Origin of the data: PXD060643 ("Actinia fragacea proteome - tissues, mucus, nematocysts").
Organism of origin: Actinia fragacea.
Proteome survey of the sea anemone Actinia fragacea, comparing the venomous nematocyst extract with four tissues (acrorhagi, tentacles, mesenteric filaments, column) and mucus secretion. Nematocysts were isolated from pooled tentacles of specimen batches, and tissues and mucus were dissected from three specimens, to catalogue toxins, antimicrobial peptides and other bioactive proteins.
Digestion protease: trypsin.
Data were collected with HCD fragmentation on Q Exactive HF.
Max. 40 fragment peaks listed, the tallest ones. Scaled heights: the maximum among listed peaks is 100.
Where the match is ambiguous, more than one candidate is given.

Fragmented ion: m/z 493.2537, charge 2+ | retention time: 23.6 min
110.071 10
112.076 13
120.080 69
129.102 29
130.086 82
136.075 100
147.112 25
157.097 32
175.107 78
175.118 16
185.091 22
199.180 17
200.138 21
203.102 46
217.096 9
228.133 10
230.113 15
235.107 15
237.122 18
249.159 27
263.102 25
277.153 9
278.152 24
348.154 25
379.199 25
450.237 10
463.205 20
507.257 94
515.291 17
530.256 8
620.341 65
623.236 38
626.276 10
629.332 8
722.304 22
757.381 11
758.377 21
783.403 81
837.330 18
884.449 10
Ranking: {"TTYIGATMK": "99%"}
Elemental formula: C43H72N10O14S
Cleavages seen: 8 of 8
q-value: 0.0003
Source protein: Peptidyl-glycine alpha-amidating monooxygenase B-like isoform X1 (LOC116290559, A0A6P8HEP5)
Protein positions: 298-306
Measured neutral mass: 984.493 Da
Residues whose order the peaks leave open: none
Fragment ions: y1-H2O (129.102), y1-NH3 (130.086), Imm-Y (136.075), y1 (147.112), a2 (175.107), b2-H2O (185.091), b2 (203.102), int GAT (230.113), int YI-CO (249.159), int YI (277.153), y2 (278.152), b3-H2O (348.154), y3 (379.199), y4 (450.237), y5 (507.257), y6 (620.341), y7 (783.403), y8 (884.449)